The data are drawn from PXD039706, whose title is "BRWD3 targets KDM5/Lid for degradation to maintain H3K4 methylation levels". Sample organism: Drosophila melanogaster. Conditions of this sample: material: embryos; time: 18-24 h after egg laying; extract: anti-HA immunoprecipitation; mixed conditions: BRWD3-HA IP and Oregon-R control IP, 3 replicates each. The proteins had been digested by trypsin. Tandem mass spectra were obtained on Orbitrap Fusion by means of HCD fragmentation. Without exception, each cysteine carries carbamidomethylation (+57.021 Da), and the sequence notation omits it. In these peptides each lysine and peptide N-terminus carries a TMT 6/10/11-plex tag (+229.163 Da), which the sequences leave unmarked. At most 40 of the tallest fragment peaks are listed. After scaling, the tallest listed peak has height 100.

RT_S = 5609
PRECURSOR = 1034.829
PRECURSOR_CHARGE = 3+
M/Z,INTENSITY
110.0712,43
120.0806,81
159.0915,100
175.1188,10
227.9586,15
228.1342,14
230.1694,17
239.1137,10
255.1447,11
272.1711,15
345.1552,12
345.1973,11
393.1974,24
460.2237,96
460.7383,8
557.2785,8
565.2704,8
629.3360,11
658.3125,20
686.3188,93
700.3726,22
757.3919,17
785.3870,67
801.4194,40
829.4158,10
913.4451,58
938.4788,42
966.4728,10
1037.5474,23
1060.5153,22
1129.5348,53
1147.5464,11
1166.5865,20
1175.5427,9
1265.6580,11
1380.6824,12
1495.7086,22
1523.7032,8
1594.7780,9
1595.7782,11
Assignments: 175.1188 y1, 272.1711 y2, 629.3360 y5, 700.3726 y6, 801.4194 y7, 938.4788 y8, 1037.5474 y9, 1166.5865 y10, 1265.6580 y11, 1380.6824 y12, 1495.7086 y13, 1594.7780 y14, 345.1973 b1, 460.2237 b2, 557.2785 b3, 686.3188 b4, 785.3870 b5, 913.4451 b6, 1060.5153 b7, 1175.5427 b8, 255.1447 y2-NH3, 460.7383 y8-H2O++, 757.3919 a5, 1147.5464 a8, 228.1342 internal VQ, 239.1137 internal HT, 110.0712 immonium H, 120.0806 immonium F, 159.0915 immonium W, 230.1694 cleaved tag, 1595.7782 y14 13C
Top hit: DDPEVQFS(+27.99)WFVDDVEVHTAQTQPR (confidence 55%) or other (confidence 45%)
Neutral mass: 3101.465 Da